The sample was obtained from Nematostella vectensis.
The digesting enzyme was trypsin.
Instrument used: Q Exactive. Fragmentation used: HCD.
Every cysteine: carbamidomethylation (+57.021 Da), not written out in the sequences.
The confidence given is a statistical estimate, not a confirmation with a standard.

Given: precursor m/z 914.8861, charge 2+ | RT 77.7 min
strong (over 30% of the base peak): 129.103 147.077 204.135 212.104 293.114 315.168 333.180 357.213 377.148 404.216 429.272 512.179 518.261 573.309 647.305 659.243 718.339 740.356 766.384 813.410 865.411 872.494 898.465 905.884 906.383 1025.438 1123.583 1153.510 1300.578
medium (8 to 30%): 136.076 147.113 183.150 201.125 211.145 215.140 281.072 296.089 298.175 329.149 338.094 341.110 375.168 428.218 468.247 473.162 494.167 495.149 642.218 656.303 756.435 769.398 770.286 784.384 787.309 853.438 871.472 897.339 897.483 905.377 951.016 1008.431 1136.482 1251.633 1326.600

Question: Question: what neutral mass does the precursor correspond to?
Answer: Applying (m/z − 1.00728) × 2 yields 1827.758 Da.

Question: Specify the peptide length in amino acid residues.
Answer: Length: 16 residues.

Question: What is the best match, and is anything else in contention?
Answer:
1. QDNGNFQCFAENAEGK: near certain

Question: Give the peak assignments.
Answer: 129.103 (y1-18), 147.113 (y1), 204.135 (y2), 315.168 (y3-18), 333.180 (y3), 341.110 (b3-17), 404.216 (y4), 512.179 (b5-17), 518.261 (y5), 647.305 (y6), 659.243 (b6-17), 718.339 (y7), 787.309 (b7-17), 865.411 (y8), 905.884 (p-18^2), 906.383 (p-17^2), 1008.431 (y9-17), 1025.438 (y9), 1136.482 (y10-17), 1153.510 (y10), 1300.578 (y11)

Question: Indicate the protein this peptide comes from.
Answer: Neuroglian (NEMVEDRAFT_v1g240518, A7RT95), residues 154 to 169.

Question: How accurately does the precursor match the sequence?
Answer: Using the theoretical m/z of 914.8814, one obtains an error of +5.1 ppm.

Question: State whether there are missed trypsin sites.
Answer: None.

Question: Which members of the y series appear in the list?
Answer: y1, y2, y3, y4, y5, y6, y7, y8, y9, y10 and y11.